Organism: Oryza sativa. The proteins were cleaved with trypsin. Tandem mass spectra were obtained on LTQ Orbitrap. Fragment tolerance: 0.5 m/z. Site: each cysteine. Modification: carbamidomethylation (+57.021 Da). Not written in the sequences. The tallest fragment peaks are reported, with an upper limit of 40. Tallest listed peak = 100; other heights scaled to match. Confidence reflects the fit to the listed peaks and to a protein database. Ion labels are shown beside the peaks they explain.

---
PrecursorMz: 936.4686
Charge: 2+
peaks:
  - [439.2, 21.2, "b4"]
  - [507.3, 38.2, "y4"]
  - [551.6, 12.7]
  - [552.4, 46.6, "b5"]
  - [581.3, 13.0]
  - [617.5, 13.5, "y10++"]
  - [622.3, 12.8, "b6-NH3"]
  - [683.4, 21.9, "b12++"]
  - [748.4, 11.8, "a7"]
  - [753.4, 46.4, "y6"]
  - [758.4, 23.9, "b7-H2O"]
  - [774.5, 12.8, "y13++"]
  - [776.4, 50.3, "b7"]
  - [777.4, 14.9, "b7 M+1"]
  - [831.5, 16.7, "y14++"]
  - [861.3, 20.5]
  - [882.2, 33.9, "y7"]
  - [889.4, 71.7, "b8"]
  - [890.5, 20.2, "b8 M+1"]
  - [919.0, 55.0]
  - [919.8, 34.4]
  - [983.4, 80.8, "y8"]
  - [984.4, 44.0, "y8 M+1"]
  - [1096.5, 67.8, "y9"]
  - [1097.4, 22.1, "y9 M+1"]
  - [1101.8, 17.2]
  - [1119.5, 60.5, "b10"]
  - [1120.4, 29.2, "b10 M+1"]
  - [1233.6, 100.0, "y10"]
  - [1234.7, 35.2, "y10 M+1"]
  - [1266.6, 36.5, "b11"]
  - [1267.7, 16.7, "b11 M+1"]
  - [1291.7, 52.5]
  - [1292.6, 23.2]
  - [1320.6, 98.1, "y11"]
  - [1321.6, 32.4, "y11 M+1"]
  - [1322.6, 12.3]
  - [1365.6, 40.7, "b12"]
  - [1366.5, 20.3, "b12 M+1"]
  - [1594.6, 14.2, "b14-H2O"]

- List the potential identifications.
  [Gln->pyro-Glu]-QVNNLSHITEFVCSIK
Estimated probability: 99%

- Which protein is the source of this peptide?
  Elongator complex protein 1 (Os07g0563700, A0A0P0X802), residues 765 to 780 (other genes whose proteins hold it: 2).

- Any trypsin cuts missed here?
  There are none.

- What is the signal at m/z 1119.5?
  Peak at m/z 1119.5, assigned b10: the first 10 residues (QVNNLSHITE), charge 1+.